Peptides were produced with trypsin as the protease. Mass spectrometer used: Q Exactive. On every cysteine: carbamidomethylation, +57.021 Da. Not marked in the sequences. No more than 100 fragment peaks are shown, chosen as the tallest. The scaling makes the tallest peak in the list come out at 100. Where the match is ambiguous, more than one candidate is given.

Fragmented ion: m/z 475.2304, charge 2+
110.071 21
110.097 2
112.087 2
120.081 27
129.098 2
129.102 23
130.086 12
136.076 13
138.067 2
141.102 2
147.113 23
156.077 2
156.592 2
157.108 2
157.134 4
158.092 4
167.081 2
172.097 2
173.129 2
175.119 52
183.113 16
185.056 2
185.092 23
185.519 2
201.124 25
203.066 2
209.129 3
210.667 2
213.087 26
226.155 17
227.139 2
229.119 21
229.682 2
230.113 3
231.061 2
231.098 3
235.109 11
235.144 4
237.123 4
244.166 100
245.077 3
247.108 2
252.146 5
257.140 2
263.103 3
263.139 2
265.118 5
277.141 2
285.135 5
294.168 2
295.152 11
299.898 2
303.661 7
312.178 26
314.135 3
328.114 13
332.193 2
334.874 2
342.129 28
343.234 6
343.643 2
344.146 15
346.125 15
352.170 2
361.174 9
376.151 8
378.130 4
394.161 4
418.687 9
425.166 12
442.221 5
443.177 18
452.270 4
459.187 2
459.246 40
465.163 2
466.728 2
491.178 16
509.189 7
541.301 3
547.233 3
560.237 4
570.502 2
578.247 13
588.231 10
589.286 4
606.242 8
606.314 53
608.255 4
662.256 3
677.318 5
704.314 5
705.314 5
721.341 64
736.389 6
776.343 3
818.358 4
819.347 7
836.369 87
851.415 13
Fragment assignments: [(836.369, "y(6)"), (721.341, "y(5)"), (606.314, "y(4)"), (175.119, "y(1)"), (459.246, "y(3)"), (120.081, "immonium F"), (312.178, "y(2)"), (201.124, "a(2)"), (229.119, "b(2)"), (110.071, "immonium H"), (344.146, "b(3)"), (235.109, "internal DF-CO"), (295.152, "y(2)-NH3"), (361.174, "y(5)(2+)"), (418.687, "y(6)(2+)"), (303.661, "y(4)(2+)"), (819.347, "y(6)-NH3"), (704.314, "y(5)-NH3"), (285.135, "internal FH"), (442.221, "y(3)-NH3"), (818.358, "y(6)-H2O"), (589.286, "y(4)-NH3"), (158.092, "y(1)-NH3"), (378.130, "internal DDF"), (263.103, "internal DF"), (547.233, "internal DFFH"), (112.087, "immonium R-NH3"), (203.066, "internal DD-CO"), (231.061, "internal DD"), (157.108, "y(1)-H2O"), (294.168, "y(2)-H2O"), (257.140, "internal FH-CO"), (352.170, "y(5)-H2O(2+)")]
Best hit: LDDFFHR
Confidence: 0.99
PTMs: none
Calculated monoisotopic mass: 948.4454 Da
Cleavages seen: 6 of 6
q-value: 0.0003
Specificity: one end was not made by the enzyme
Order not shown by the fragments: none